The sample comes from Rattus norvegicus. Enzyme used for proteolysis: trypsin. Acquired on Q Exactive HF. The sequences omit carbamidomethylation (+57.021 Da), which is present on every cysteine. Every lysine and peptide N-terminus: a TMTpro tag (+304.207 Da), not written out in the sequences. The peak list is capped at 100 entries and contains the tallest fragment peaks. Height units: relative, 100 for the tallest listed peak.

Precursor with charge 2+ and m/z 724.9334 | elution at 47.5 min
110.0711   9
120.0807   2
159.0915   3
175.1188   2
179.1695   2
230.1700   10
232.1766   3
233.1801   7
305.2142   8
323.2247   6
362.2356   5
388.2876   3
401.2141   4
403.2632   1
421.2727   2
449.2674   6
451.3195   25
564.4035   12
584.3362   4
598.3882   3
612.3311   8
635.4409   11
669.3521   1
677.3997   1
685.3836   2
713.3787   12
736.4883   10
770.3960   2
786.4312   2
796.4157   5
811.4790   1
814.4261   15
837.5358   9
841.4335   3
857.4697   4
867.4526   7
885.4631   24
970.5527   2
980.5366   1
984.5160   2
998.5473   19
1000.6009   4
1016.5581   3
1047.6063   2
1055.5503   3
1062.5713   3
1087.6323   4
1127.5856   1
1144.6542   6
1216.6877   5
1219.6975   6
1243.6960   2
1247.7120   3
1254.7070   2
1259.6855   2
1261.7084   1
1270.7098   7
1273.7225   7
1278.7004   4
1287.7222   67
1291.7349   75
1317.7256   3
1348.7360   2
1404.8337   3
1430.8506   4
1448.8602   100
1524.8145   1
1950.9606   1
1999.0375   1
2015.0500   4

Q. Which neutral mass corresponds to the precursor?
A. Neutral mass = 2 × (m/z − 1.00728) = 1447.852 Da.

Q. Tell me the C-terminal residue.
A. The residue is lysine (K).

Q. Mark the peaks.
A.
451.3195 → y1 +K
564.4035 → y2 +L
635.4409 → y3 +A
736.4883 → y4 +T
837.5358 → y5 +T
1000.6009 → y6 +Y
1087.6323 → y7 +S
362.2356 → b1 +G
449.2674 → b2 +S
612.3311 → b3 +Y
713.3787 → b4 +T
814.4261 → b5 +T
885.4631 → b6 +A
998.5473 → b7 +L
796.4157 → b5-H2O
867.4526 → b6-H2O
980.5366 → b7-H2O
421.2727 → a2
584.3362 → a3
685.3836 → a4
786.4312 → a5
857.4697 → a6
970.5527 → a7
1448.8602 → p
305.2142 → intact tag

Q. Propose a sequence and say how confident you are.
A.
- GSYTTALK	99%

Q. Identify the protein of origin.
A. SKI3 subunit of superkiller complex (Skic3, D3ZL50), residues 612 to 619; the same sequence is also encoded elsewhere (other genes: 1).

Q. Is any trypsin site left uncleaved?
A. The peptide contains none.

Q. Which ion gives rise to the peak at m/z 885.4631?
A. m/z 885.4631 is due to b6, that is, the first 6 residues (GSYTTA), charge 1+.

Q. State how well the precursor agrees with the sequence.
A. Theory gives m/z 724.9339; the error is then -0.6 ppm.